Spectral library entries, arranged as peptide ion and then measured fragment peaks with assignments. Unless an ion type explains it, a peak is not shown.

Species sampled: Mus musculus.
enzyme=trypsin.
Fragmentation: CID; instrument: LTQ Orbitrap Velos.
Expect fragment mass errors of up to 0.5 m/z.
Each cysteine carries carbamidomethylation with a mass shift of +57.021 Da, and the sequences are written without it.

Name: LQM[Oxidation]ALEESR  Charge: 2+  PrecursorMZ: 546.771
[537.47, 100] precursor-H2O²⁺,[851.33, 52] y7,
[852.28, 32] y7 M+1,[242.07, 19] b2,
[704.38, 19] y6,[391.32, 17] y3,
[490.36, 17] y8²⁺,[633.40, 11] y5,
[573.14, 8] b5,[831.48, 7] b7,
[389.22, 6] b3
Conf.: 0.99